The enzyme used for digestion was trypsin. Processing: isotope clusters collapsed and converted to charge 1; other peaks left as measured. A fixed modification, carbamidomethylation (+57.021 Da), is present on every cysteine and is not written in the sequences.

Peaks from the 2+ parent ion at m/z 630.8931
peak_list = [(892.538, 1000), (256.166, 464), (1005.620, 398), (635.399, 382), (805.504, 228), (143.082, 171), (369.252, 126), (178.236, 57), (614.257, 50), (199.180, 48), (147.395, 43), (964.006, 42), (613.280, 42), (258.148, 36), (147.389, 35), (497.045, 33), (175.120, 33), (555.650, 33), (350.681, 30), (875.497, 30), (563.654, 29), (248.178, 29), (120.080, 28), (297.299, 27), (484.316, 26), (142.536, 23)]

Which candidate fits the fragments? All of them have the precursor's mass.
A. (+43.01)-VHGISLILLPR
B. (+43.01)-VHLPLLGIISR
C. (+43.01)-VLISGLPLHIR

C fits best.

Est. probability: 0.85
What each peak is: b1 (143.082) | y1 (175.120) | b2 (256.166) | b3 (369.252) | y5 (635.399) | y7 (805.504) | y8 (892.538) | y9 (1005.620)